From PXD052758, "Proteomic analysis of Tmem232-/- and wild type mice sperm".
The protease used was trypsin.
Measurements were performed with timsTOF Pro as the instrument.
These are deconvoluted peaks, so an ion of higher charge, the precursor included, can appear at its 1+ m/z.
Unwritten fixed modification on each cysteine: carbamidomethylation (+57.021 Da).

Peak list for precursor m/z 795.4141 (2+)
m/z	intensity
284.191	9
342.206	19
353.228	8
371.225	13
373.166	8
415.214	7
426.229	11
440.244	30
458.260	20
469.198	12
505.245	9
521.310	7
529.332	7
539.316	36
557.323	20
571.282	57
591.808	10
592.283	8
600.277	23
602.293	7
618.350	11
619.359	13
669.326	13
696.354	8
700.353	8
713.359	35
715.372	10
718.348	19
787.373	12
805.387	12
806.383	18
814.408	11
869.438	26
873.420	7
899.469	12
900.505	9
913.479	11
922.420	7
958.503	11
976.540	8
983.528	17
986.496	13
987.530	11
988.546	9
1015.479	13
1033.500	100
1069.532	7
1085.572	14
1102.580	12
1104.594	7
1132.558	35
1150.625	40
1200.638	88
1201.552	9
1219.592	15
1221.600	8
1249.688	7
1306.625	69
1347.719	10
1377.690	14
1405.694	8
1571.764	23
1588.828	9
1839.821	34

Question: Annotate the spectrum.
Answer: 571.282: y5, 718.348: y6, 805.387: y7, 1033.500: y9, 1132.558: y10, 1219.592: y11, 1306.625: y12, 1405.694: y13, 371.225: b4, 458.260: b5, 557.323: b6, 787.373: y7-H2O, 1015.479: y9-H2O, 440.244: b5-H2O, 539.316: b6-H2O, 529.332: a6

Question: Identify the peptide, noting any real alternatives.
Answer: ALVSSVIDSFHITSN (almost certain, 99%)

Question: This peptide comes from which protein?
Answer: Collagen alpha-5(VI) chain (Col6a5, A6H584), residues 2017 to 2031.

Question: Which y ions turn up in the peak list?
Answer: y5, y6, y7, y9, y10, y11, y12 and y13.

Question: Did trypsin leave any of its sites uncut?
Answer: None.

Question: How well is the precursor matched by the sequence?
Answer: That is an error of +2.5 ppm, since the calculated m/z is 795.4121.